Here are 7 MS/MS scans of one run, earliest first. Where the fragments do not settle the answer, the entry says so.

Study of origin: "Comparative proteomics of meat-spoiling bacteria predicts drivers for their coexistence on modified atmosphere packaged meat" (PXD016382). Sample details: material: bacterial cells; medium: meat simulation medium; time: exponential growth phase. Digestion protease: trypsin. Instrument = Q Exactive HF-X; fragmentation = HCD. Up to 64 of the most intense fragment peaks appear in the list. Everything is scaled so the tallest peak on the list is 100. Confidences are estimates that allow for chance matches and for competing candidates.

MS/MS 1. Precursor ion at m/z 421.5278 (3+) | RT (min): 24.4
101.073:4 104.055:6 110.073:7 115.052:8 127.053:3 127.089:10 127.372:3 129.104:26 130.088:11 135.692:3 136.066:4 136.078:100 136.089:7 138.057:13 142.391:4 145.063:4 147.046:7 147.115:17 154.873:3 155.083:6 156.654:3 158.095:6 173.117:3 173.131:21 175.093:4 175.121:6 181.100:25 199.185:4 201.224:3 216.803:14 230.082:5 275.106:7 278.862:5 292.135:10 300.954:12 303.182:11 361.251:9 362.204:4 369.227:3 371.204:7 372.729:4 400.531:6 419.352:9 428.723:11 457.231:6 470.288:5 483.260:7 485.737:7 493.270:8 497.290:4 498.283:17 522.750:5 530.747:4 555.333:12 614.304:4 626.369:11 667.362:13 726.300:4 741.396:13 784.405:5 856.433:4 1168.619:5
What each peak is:
imm(M) 104.055
imm(H) 110.073
y1-18 129.104
y1-17 130.088
y1 147.115
a2 175.093
y3 362.204
y8^2+ 457.231
y9^2+ 530.747
y7 784.405
Putative peptide: AMM[+15.9949]EAVDHNTK [50%]; AM[+15.9949]MEAVDHNTK [35%]

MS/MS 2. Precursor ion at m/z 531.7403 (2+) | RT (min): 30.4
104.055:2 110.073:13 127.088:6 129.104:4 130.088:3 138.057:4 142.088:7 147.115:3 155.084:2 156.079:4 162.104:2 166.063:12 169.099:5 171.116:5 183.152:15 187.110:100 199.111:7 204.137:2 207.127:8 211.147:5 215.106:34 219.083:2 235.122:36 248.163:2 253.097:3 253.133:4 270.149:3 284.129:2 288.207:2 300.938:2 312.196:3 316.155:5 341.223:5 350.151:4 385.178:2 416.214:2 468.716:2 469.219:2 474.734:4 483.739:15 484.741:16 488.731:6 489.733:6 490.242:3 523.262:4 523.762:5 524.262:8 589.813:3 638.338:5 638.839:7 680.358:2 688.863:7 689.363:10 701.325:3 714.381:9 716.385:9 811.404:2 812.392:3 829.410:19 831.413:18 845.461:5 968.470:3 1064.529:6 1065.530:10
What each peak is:
imm(M) 104.055
y1-17 130.088
y1 147.115
y5 701.325
Putative peptide: ETMNNYYK [90%]

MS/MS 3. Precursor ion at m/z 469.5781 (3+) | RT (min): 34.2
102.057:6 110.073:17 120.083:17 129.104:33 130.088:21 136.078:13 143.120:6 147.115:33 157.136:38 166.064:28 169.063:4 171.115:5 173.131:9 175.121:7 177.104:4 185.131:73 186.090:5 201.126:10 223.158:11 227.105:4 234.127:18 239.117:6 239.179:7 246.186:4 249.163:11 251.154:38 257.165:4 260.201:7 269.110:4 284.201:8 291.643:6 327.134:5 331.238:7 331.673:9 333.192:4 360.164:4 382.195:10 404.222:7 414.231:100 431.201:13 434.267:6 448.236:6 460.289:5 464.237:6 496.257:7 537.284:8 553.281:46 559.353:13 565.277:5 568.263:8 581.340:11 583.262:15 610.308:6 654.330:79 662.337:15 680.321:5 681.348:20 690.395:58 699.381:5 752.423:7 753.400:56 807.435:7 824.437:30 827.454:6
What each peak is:
imm(E) 102.057
imm(F) 120.083
y1-18 129.104
y1-17 130.088
y1 147.115
b4-18^2+ 234.127
y2 246.186
b5-18^2+ 291.643
y7^2+ 404.222
y4 434.267
y5 581.340
b5-17 583.262
b6-17 680.321
y7 807.435
Putative peptide: QMKPDPEFSTVK [90%]

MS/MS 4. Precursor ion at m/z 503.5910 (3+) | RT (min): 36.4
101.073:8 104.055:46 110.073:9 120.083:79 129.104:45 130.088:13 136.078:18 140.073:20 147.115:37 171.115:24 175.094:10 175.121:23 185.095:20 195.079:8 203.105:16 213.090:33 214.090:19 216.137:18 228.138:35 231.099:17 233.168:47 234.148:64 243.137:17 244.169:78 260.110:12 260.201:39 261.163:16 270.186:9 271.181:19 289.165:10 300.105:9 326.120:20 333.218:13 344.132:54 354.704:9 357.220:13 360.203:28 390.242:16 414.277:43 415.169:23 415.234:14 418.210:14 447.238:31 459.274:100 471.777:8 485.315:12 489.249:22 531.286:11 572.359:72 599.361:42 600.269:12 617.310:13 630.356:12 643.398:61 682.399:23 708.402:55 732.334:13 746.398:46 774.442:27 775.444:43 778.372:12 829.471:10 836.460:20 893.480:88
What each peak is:
imm(Q) 101.073
imm(F) 120.083
y1 175.121
b2 216.137
y2 289.165
y3 418.210
y4 489.249
b5 531.286
y5 617.310
b6 630.356
y6 732.334
Putative peptide: SKDSLVFDQAENR [90%]

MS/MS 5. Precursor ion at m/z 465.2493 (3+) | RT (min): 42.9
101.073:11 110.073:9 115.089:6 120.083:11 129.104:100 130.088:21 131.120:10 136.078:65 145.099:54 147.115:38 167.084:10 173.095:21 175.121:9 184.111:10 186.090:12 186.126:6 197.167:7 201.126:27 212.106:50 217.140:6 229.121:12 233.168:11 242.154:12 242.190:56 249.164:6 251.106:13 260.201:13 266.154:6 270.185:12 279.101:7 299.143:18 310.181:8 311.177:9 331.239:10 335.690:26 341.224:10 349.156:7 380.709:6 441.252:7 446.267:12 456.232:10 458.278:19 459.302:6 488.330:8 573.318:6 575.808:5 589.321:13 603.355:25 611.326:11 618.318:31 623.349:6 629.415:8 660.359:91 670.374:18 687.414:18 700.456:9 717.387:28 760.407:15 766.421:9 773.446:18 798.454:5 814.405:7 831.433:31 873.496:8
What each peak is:
imm(H) 110.073
y1-18 129.104
y1-17 130.088
imm(Y) 136.078
a2 145.099
y1 147.115
b2 173.095
y2 310.181
internal ANY 349.156
y6^2+ 380.709
y9^2+ 575.808
y10^2+ 611.326
y5 623.349
y6 760.407
y7 873.496
Putative peptide: TAANYLHELAYK [99%]

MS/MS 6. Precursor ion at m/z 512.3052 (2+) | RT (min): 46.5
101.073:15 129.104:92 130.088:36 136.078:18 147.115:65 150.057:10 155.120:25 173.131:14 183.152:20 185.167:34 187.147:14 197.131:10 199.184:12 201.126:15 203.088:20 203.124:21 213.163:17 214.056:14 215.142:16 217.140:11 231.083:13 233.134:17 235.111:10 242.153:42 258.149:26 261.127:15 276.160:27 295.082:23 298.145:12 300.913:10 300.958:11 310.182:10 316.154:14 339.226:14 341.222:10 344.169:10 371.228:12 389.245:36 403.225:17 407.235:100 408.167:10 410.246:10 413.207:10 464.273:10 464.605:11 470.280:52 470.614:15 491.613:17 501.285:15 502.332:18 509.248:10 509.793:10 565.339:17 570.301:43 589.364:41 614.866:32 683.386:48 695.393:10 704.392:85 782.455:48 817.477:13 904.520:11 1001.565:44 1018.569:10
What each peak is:
a2 101.073
y1-18 129.104
y1-17 130.088
imm(Y) 136.078
y1 147.115
b3 242.153
y2 310.182
b4 341.222
y3 407.235
y4 570.301
y5 683.386
y6 782.455
Putative peptide: GAIVLYPYK [99%]
Likely co-fragmented peptide: M[+15.9949]M[+15.9949]IKPSIDSLLEK (3+, m/z 512.95): y2 276.160, b2 295.082, y3 389.245, b3 408.167, y4 502.332, y5 589.364, y6 704.392, y7 817.477, y9 1001.565

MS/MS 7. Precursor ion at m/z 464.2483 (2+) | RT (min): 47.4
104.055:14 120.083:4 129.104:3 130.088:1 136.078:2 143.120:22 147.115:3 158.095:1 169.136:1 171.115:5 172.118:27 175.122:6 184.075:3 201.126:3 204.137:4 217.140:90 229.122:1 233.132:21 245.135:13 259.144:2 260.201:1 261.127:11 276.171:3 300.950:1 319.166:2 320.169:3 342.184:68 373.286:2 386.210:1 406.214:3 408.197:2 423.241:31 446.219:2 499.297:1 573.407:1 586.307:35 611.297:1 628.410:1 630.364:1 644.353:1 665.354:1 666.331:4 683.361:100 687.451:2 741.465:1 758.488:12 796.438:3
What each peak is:
imm(M) 104.055
imm(F) 120.083
imm(Y) 136.078
y1-17 158.095
y1 175.122
a2 217.140
internal PY-28 233.132
b2 245.135
y2-17 259.144
internal PY 261.127
y2 276.171
y3-17 406.214
internal PYF 408.197
y3 423.241
y4 586.307
y5-18 665.354
y5-17 666.331
y5 683.361
Putative peptide: MLPYFTR [99%]